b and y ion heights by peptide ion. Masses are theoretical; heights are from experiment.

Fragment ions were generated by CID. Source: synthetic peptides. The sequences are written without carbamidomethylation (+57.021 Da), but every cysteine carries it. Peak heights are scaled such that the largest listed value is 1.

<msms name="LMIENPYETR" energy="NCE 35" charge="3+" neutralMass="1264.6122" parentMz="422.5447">
<peak_mz>138.587 175.119 203.108 245.132 276.167 284.640 333.166 358.216 390.188 405.209 454.709 487.258 511.251 568.273 576.771 601.301 665.325 698.354 779.368 861.417 908.411</peak_mz>
<I>0.01 0.02 0.01 0.25 0.04 0.02 0.35 0.06 0.12 1.00 0.02 0.09 0.28 0.10 0.05 0.45 0.03 0.35 0.01 0.01 0.01</I>
<label>"y2++" "y1" "y3++" "b2" "y2" "y4++" "y5++" "b3" "y6++" "y3" "y7++" "b4" "y8++" "y4" "y9++" "b5" "y5" "b6" "y6" "b7" "y7"</label>
</msms>

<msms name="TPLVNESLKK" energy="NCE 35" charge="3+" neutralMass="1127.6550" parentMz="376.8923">
<peak_mz>147.113 194.650 199.108 238.166 275.208 302.687 312.192 359.708 388.292 409.243 411.260 465.785 475.324 491.782 514.311 525.303 604.366 654.346 718.409 741.378 817.478 854.462 930.562</peak_mz>
<I>0.02 0.01 0.12 0.11 0.02 0.01 0.04 0.05 0.04 0.26 0.03 0.61 0.07 0.02 1.00 0.03 0.02 0.04 0.05 0.01 0.01 0.01 0.01</I>
<label>"y1" "y3++" "b2" "y4++" "y2" "y5++" "b3" "y6++" "y3" "y7++" "b4" "y8++" "y4" "b9++" "y9++" "b5" "y5" "b6" "y6" "b7" "y7" "b8" "y8"</label>
</msms>

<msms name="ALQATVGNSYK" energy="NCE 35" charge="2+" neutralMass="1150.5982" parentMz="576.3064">
<peak_mz>185.128 284.640 310.176 313.187 334.174 384.224 384.698 397.208 484.246 485.272 511.251 540.788 568.273 584.340 641.362 667.341 755.405 768.389 839.426 842.437 967.484 1005.500 1080.568</peak_mz>
<I>0.06 0.01 0.06 0.22 0.01 0.21 0.21 0.11 0.87 0.24 0.21 0.05 1.00 0.14 0.13 0.43 0.06 0.49 0.66 0.06 0.20 0.04 0.01</I>
<label>"b2" "y5++" "y2" "b3" "y6++" "b4" "y7++" "y3" "y9++" "b5" "y4" "y10++" "y5" "b6" "b7" "y6" "b8" "y7" "y8" "b9" "y9" "b10" "y10"</label>
</msms>

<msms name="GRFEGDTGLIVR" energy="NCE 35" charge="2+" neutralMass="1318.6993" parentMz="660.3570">
<peak_mz>214.130 274.187 329.716 361.198 382.172 387.229 387.271 410.683 467.225 480.261 490.241 500.355 523.767 547.262 557.377 573.301 631.846 662.289 763.337 773.452 820.358 830.473 933.442 959.516 1046.526 1106.584 1145.595</peak_mz>
<I>0.17 0.13 0.01 0.07 0.01 0.11 0.11 0.03 0.26 0.02 0.73 0.07 0.05 0.10 0.21 0.02 0.10 0.03 0.05 0.13 0.10 1.00 0.40 0.30 0.36 0.52 0.42</I>
<label>"b2" "y2" "y6++" "b3" "b7++" "y7++" "y3" "b8++" "b9++" "y9++" "b4" "y4" "b10++" "b5" "y5" "b11++" "y11++" "b6" "b7" "y7" "b8" "y8" "b9" "y9" "b10" "y10" "b11"</label>
</msms>

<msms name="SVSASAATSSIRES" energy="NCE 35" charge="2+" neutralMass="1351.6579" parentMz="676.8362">
<peak_mz>235.092 274.140 345.177 390.198 391.194 432.209 461.235 503.246 504.278 540.270 559.794 574.283 583.786 591.310 624.315 633.320 762.363 779.389 849.395 850.427 921.464 962.479 1008.496 1079.533 1118.580 1166.565 1247.623 1265.633</peak_mz>
<I>0.07 0.03 0.04 0.01 0.72 0.08 0.01 0.15 0.47 0.06 0.51 0.34 0.34 0.69 1.00 0.07 0.15 0.76 0.11 0.77 0.31 0.11 0.27 0.08 0.67 0.24 0.01 0.01</I>
<label>"y2" "b3" "b4" "y7++" "y3" "b5" "y9++" "b6" "y4" "y11++" "b12++" "b7" "y12++" "y5" "b13++" "y13++" "b9" "y7" "b10" "y8" "y9" "b11" "y10" "y11" "b12" "y12" "b13" "y13"</label>
</msms>

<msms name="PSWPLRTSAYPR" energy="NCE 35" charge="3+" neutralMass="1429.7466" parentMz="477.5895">
<peak_mz>175.119 185.092 218.121 272.172 297.156 347.680 369.208 371.171 419.732 425.730 435.235 463.248 468.224 482.272 498.767 506.272 530.799 580.298 581.308 593.304 623.838 628.825 667.354 694.352 737.409 838.457 850.453 925.489 996.526 1060.590 1159.589</peak_mz>
<I>0.01 0.07 0.01 0.01 0.01 0.01 0.02 0.04 0.01 0.02 0.01 0.02 0.02 0.01 0.01 0.01 1.00 0.01 0.01 0.01 0.56 0.01 0.73 0.01 0.01 0.01 0.01 0.01 0.01 0.01 0.01</I>
<label>"y1" "b2" "y3++" "y2" "y5++" "y6++" "b6++" "b3" "b7++" "y7++" "y3" "b8++" "b4" "y8++" "b9++" "y4" "y9++" "b10++" "b5" "y5" "y10++" "b11++" "y11++" "y6" "b6" "b7" "y7" "b8" "b9" "y9" "b10"</label>
</msms>

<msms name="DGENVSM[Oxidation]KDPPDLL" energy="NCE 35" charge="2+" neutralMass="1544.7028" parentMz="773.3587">
<peak_mz>245.186 302.098 360.213 399.224 416.141 439.190 457.266 496.703 515.210 516.258 545.229 554.318 593.756 602.242 622.813 651.269 669.345 687.334 707.811 715.845 749.277 797.440 877.372 944.476 992.399 1031.508 1089.452 1130.576 1186.505 1244.619 1301.531 1373.662 1414.615 1430.683</peak_mz>
<I>0.01 0.01 0.01 0.01 0.05 0.01 0.06 0.01 0.22 0.04 0.04 0.85 0.03 0.06 0.04 0.30 0.09 0.02 1.00 0.05 0.08 0.14 0.11 0.10 0.95 0.51 0.10 0.05 0.01 0.03 0.07 0.01 0.01 0.01</I>
<label>"y2" "b3" "y3" "y7++" "b4" "b8++" "y4" "b9++" "b5" "y9++" "b10++" "y5" "b11++" "b6" "y11++" "b12++" "y6" "y12++" "b13++" "y13++" "b7" "y7" "b8" "y8" "b9" "y9" "b10" "y10" "b11" "y11" "b12" "y12" "b13" "y13"</label>
</msms>

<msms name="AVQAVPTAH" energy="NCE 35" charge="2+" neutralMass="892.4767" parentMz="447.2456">
<peak_mz>156.077 171.113 213.111 227.114 262.645 299.171 328.162 362.193 370.208 411.727 425.214 469.277 524.283 566.330 595.320 667.377 723.378 738.414 822.447</peak_mz>
<I>0.01 0.09 0.02 0.01 0.01 0.22 0.01 1.00 0.23 0.02 0.80 0.46 0.19 0.01 0.41 0.01 0.13 0.01 0.01</I>
<label>"y1" "b2" "y4++" "y2" "y5++" "b3" "y3" "y7++" "b4" "y8++" "y4" "b5" "y5" "b6" "y6" "b7" "y7" "b8" "y8"</label>
</msms>